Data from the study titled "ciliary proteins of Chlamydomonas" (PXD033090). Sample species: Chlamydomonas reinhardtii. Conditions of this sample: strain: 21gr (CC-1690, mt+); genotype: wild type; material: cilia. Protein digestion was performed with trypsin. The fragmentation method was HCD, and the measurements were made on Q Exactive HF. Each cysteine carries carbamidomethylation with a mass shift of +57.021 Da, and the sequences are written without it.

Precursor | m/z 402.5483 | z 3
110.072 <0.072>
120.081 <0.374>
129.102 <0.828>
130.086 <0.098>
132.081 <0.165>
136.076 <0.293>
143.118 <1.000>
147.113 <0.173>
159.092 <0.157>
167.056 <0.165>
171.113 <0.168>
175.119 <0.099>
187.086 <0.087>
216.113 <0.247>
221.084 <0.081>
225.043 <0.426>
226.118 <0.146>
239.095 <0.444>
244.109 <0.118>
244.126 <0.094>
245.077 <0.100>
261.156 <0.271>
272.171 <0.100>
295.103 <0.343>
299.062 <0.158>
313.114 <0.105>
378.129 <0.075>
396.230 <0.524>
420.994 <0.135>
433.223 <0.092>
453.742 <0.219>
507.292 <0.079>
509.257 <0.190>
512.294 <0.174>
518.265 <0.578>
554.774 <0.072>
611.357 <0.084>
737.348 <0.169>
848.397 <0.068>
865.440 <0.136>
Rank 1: GLEDYVTRPR
Confidence in the match: confident
Modified residues: none | Molecular formula: C52H84N16O17 | Error: +2.5 ppm | Protein's organism: Chlamydomonas reinhardtii | Precursor neutral mass: 1204.623 Da
Marked peaks:
175.119  y1
272.171  y2
396.230  y6(2+)
453.742  y7(2+)
518.265  y8(2+)
171.113  b2
512.294  y4-NH3
611.357  y5-NH3
509.257  y8-H2O(2+)
143.118  a2
136.076  imm. Y
Likely interfering peptide: VGWKDDFVNK (3+), giving y1 147.113, y2 261.156, y4 507.292, y6 737.348, b7 848.397, y7 865.440